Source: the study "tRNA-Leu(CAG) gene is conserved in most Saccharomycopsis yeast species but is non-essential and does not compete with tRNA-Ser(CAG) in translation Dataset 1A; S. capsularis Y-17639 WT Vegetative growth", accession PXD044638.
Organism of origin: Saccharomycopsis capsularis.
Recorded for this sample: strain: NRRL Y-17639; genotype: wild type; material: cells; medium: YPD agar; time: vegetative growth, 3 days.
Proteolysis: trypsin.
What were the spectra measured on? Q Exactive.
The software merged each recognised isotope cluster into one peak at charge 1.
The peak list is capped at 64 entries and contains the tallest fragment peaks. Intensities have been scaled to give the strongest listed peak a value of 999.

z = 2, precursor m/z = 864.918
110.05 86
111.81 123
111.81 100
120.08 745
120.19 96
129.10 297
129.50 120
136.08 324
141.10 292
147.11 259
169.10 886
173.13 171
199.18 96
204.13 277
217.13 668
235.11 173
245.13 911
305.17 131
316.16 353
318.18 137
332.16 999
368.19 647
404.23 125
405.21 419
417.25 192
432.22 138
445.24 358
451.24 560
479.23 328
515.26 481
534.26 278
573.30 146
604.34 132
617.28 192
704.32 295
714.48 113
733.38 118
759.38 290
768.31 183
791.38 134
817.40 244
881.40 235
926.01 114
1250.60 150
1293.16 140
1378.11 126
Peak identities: 147.11: y1; 204.13: y2; 318.18: y3; 405.21: y4; 534.26: y5; 768.31: y7; 881.40: y8; 1250.60: y11; 245.13: b2; 316.16: b3; 479.23: b4; 129.10: y1-H2O; 704.32: y7-CH4SO; 817.40: y8-CH4SO; 617.28: y11-NH3++; 217.13: a2; 451.24: a4; 235.11: AY internal; 120.08: immonium F; 136.08: immonium Y
Match: (+26.02)-FAAYLQQLSM(+15.99)ESNGK (highly likely, 90%)
Modifications: an acetaldehyde adduct on the N-terminus and oxidation on M10
Theoretical neutral mass: 1727.8189 Da
Explained intensity: 53%